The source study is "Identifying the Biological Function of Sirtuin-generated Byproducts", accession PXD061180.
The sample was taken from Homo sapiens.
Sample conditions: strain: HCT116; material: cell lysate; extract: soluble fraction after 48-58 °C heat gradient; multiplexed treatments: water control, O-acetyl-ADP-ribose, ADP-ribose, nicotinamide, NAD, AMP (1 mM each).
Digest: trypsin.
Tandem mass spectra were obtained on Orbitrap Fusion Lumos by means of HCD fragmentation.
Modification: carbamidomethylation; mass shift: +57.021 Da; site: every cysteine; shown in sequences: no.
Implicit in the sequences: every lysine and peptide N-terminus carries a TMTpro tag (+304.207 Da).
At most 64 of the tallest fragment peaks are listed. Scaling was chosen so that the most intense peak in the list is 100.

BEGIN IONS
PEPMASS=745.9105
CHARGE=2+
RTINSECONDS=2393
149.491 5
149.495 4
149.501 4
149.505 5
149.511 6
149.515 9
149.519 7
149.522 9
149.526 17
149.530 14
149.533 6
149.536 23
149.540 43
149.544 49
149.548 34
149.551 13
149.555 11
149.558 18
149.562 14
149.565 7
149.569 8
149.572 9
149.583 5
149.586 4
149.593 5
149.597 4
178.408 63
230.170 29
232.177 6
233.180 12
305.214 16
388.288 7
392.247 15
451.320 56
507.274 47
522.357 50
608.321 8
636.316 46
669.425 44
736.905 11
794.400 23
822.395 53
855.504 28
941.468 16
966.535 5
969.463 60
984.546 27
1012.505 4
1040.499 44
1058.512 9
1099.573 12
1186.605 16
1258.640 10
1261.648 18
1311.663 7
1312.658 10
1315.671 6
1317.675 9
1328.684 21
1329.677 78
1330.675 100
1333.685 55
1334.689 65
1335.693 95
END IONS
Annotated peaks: 305.214 = whole tag | 392.247 = b1 | 451.320 = y1 | 507.274 = b2 | 522.357 = y2 | 608.321 = a3 | 636.316 = b3 | 669.425 = y3 | 736.905 = precursor-H2O^2+ | 794.400 = a4 | 822.395 = b4 | 855.504 = y4 | 941.468 = a5 | 966.535 = y5-H2O | 969.463 = b5 | 984.546 = y5 | 1012.505 = a6 | 1040.499 = b6 | 1099.573 = y6
Proposed peptide: SDEWFAK - confident, 99%
Mods: only the fixed ones | Elemental formula: C57[13C]14H105N11[15N]4O19 | Matched intensity: 37% | Bonds covered: 6 of 6 | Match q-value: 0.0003 | Protein match: Glyoxalase domain-containing protein 4 (GLOD4, Q9HC38) | Protein positions: 299-305 | Organism: Homo sapiens